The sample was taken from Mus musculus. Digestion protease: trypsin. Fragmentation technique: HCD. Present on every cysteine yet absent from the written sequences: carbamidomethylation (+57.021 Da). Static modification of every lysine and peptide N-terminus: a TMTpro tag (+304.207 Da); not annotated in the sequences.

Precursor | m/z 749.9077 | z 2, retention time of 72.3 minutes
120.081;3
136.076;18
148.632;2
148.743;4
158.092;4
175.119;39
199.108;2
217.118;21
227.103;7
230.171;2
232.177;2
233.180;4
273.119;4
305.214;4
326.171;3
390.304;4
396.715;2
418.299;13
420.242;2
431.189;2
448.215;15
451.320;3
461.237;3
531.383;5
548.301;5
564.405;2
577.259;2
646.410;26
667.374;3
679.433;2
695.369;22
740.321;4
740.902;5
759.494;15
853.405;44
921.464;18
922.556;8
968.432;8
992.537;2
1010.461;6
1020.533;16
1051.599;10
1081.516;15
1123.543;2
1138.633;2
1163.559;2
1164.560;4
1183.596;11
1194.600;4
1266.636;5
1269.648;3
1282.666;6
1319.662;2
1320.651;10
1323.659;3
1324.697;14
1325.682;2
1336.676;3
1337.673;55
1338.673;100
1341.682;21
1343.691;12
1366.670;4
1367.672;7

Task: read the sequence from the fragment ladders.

Precursor m/z 749.9077, charge 2+, neutral mass 1497.801 Da.

From the C-terminus, the y series, with water plus one proton (19.018) as its origin:
y1 175.119: +156.101 = R
y(n) 448.215: +273.096 = perhaps C(+57.02) + L/I, or S + W (order unknown)
y(n) 577.259: +129.044 = E
y(n) 740.321: +163.062 = Y
y(n) 853.405: +113.084 = L/I
y(n) 968.432: +115.027 = D
y(n) 1081.516: +113.084 = L/I
From the last y ion to the whole peptide (MH+): 417.29 = L/I with the terminal +304.21

b-ion series, N-terminus onward, starting at 1.007 (a proton):
b1 418.299: +417.292 = L/I with the terminal +304.21
b2 531.383: +113.084 = L/I
b3 646.410: +115.027 = D
b4 759.494: +113.084 = L/I
b5 922.556: +163.062 = Y
b6 1051.599: +129.043 = E
b7 1138.633: +87.034 = S
b(n) 1324.697: +186.064 = perhaps W, or A + D, or E + G (order unknown)
From the last b ion to the whole peptide (MH+ - H2O): 156.10 = R

So far the sequence reads LLDLYES[gap 186.064]R, with masses in place of the unread parts. Read L as L or I.

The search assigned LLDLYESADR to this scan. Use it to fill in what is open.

Gap 186.064 -> AD (186.064)
Calculated mass 1497.800 Da; observed 1497.801 Da.

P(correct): 0.99
Peak labels: 136.076 imm. Y, 158.092 y1-NH3+, 175.119 y1+, 273.119 y2-NH3+, 305.214 cleaved tag, 390.304 a1+, 418.299 b1+, 431.189 y4-NH3+, 448.215 y4+, 531.383 b2+, 577.259 y5+, 646.410 b3+, 740.321 y6+, 740.902 p-H2O++, 759.494 b4+, 853.405 y7+, 922.556 b5+, 968.432 y8+, 1051.599 b6+, 1081.516 y9+, 1138.633 b7+, 1324.697 b9+